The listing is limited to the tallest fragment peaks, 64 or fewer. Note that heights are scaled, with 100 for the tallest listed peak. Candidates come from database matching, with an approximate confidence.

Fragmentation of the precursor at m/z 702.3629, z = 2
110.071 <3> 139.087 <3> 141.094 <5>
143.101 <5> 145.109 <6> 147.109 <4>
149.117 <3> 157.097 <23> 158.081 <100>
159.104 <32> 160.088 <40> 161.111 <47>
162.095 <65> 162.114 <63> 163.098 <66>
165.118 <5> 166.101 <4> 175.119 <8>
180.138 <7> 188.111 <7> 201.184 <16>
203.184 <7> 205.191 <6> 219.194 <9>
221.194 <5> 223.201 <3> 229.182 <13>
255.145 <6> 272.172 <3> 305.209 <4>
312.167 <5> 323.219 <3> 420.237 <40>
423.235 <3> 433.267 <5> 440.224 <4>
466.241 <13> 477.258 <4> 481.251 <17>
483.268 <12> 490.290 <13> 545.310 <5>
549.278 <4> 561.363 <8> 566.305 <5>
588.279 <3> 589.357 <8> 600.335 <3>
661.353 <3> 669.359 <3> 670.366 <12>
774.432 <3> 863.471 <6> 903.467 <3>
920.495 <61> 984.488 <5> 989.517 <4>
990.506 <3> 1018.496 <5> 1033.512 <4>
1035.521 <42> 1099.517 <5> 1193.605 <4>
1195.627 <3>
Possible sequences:
- (+304.21)-N(+0.98)GPSLM(+15.99)PGGPR, 0.80
Matched peaks:
175.12  y1
255.15  y2-NH3
272.17  y2
312.17  y3-NH3
420.24  b1
466.24  y5-NH3
477.26  b2
483.27  y5
566.31  y6-CH4SO
661.35  b4
670.37  precursor-CH4SO(2+)
774.43  b5
863.47  y9-CH4SO
903.47  b6-H2O
920.50  y10-CH4SO
984.49  y10

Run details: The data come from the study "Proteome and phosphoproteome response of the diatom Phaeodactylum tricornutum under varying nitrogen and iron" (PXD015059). The sample under study is from Phaeodactylum tricornutum. Conditions of this sample: material: cells. Proteolysis was carried out with trypsin. Data acquired on LTQ Orbitrap Velos.